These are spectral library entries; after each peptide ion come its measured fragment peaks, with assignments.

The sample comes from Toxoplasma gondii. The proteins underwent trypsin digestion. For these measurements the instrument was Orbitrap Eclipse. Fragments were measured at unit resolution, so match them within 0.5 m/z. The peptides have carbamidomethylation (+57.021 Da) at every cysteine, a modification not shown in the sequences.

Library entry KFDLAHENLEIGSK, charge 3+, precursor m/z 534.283
889.58|29.54(y8) 737.13|83.59(y13(2+)) 713.60|26.68 712.45|27.86 711.49|46.24 663.58|93.51(y12(2+))
646.39|38.96(y6) 618.51|33.89 606.54|36.25 599.59|35.55(b10(2+)) 584.47|26.00 583.51|45.07
572.92|34.01 566.41|30.69 550.27|26.83 549.31|33.79(y10(2+)) 528.83|56.88 525.90|71.88
525.06|93.65 516.44|47.24 513.98|83.79(y9(2+)) 501.27|31.98 494.65|28.52 486.74|26.15
485.20|26.56 484.23|37.87 478.42|36.77(b8(2+)) 404.32|28.69(y4) 385.24|55.13 356.55|35.69
348.24|32.37 243.07|38.16 199.22|36.06 175.14|40.53 147.13|39.09(y1) 136.13|29.30
129.12|100.00(y1-18) 120.14|35.77(immonium F) 110.10|67.48(immonium H) 101.04|32.74(a1)
Chance of being right: 99%

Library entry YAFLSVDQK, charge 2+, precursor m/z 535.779
908.57|12.29(y8 iso1) 907.60|24.05(y8) 837.57|27.05(y7 iso1) 836.55|62.94(y7) 825.40|8.39 708.48|12.55
690.53|10.40(y6 iso1) 689.43|49.12(y6) 644.43|8.22 577.39|21.64(y5 iso1) 576.32|64.01(y5) 575.12|11.83
540.03|8.50 489.25|11.84(y4) 430.57|10.17 390.22|20.97(y3) 382.14|12.85(b3) 337.16|9.84
283.14|8.29 276.20|15.47 275.18|21.24(y2) 261.13|47.05 258.17|20.98(y2-17) 244.24|11.80
236.07|9.41 235.16|60.11(b2) 233.23|35.13 223.10|12.52 219.12|8.83 208.16|10.45
207.11|68.31(a2) 201.12|10.67 175.15|8.67 147.02|13.64(y1) 136.01|100.00 129.07|12.17
120.06|58.64(immonium F) 110.07|10.14 86.10|40.38(immonium L/I) 84.06|15.59
Chance of being right: 99%

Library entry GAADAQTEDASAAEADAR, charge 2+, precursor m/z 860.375
1405.78|10.74(y14) 1335.75|19.87(y13 iso1) 1334.76|27.39(y13) 1317.73|19.21(y13-17) 1208.71|19.68 1207.68|73.29(y12 iso1)
1206.66|100.00(y12) 1107.59|10.95 1106.60|41.46(y11 iso1) 1105.62|54.39(y11) 977.54|32.62(y10 iso1) 976.54|60.55(y10)
862.53|29.30 843.55|15.58(y9-18) 842.56|15.45 796.56|10.26(y16(2+)) 791.46|22.35(y8 iso1) 790.48|51.27(y8)
704.47|12.43(y7 iso1) 703.47|31.67(y7) 633.41|11.30(y6 iso1) 632.38|28.76(y6) 561.34|16.03(y5) 497.35|10.82(b6-17)
432.29|19.73(y4) 426.20|12.87 386.23|34.99(b5) 368.22|10.53(b5-18) 361.25|11.25(y3) 358.18|12.82(a5)
341.19|15.17 315.21|42.75(b4) 297.19|10.17(b4-18) 258.14|14.14 247.19|10.53 246.21|75.93(y2)
200.11|26.29(b3) 187.16|10.72 175.14|12.78(y1) 129.12|17.80(b2)
Chance of being right: 99%

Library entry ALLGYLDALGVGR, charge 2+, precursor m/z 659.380
1133.81|30.81(y11) 1047.72|53.08 1046.64|59.23 1045.63|26.54 1021.66|42.99(y10 iso1) 1020.62|66.65(y10)
851.54|84.08 850.55|100.00 849.55|79.54 800.64|41.16(y8) 737.39|47.63 736.43|42.80
688.41|25.73(y7 iso1) 687.46|62.01(y7) 608.37|35.50 607.45|51.86 572.37|31.05(y6) 541.35|31.67
540.39|35.21 537.35|42.60 536.30|35.21 524.06|34.81 501.28|26.49(y5) 433.19|31.69
428.31|28.10 427.28|52.00 390.26|24.05 389.28|41.80 388.26|30.91(y4) 314.19|27.49(y3-17)
299.21|26.00 256.86|25.24 243.15|33.01 242.16|41.55 197.15|40.94 186.10|32.98
185.14|51.27(b2) 169.21|68.46 157.17|42.41(a2 or y1-18) 131.12|29.25
Chance of being right: 99%

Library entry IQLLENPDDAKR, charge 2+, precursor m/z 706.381
1171.69|18.38(y10 iso1) 1170.80|31.18(y10) 1058.65|16.67 1057.61|18.31(y9) 945.66|13.56(y8 iso1) 944.57|35.08(y8)
816.58|11.79(y7 iso1) 815.56|30.57(y7) 702.54|19.38(y6 iso1) 701.46|32.25(y6) 689.61|13.96 688.62|20.70
666.24|11.49 650.17|11.85(y11(2+)) 642.46|12.78 641.52|21.64 560.32|15.94 542.28|11.15
532.38|11.46 521.43|14.48 515.23|15.49 489.45|14.72(y4) 447.26|11.15 446.36|14.84
413.31|35.96 412.26|30.49 408.37|27.32(y7(2+)) 407.33|17.20 385.32|11.24 374.28|15.49(y3)
355.27|22.45(b3) 300.18|73.68 299.18|100.00 295.24|35.55 294.21|57.67 277.20|13.18
242.15|51.61(b2) 186.10|38.09 147.20|23.28 129.11|20.10
Chance of being right: 99%

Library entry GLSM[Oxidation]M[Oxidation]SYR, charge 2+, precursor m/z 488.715
807.43|12.68(y6 iso1) 806.44|28.54(y6) 743.43|22.73 742.41|48.00 719.38|7.62(y5) 679.41|9.75
678.42|24.63 656.37|6.37 655.37|13.44 602.64|5.49 591.39|5.08 573.33|8.23(y4 iso1)
572.31|29.44(y4) 527.32|4.85 509.32|6.03 508.31|20.06 471.39|5.80 447.93|7.18
439.39|9.71 425.21|22.51(y3) 407.34|6.37(y3-18) 403.85|23.06(y6(2+)) 394.86|5.78 371.82|22.28
362.60|7.47 360.32|10.81(y5(2+)) 339.76|12.71 338.30|5.98(y2) 330.76|6.99 235.10|7.22
175.19|8.55(y1) 171.06|26.05(b2) 154.05|5.69 147.14|4.90 144.11|6.75 143.15|100.00(a2)
136.11|7.87(immonium Y) 129.12|6.03 86.14|23.67(immonium L/I) 84.12|4.70
Chance of being right: 99%